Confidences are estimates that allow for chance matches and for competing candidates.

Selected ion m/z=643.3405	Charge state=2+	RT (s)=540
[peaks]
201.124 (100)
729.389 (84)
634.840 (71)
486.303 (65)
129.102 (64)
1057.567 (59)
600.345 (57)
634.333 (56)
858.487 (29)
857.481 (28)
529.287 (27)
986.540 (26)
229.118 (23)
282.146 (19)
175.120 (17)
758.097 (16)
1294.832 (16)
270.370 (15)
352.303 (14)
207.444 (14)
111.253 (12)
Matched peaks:
175.120  y1+ +R
486.303  y4+ +PTL
600.345  y5+ +N
729.389  y6+ +E
857.481  y7+ +K
986.540  y8+ +E
1057.567  y9+ +A
529.287  y9++
229.118  b2+ +EV
282.146  b3-H2O+
201.124  a2+
634.333  p-H2O++
634.840  p-H2O++ iso1
858.487  y7+ iso1
ID: EVAEKENPTLR
Chance of being right: 99%
Protein match: Magnesium transporter MgtE (CD630_24360, Q182C2); Location: 278-288; Measured neutral mass: 1284.666 Da; Stretches of unproven order: E1-V2, P8-L10

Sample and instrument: Taxon: Clostridioides difficile 630. The sample: strain: 630Δerm; genotype: wild type; material: cells; medium: brain heart infusion; treatment: none (control, before nisin); time: 0 min; extract: membrane fraction; method: Q Exactive, top10 DDA. The proteins were cleaved with trypsin. Ions fragmented via HCD.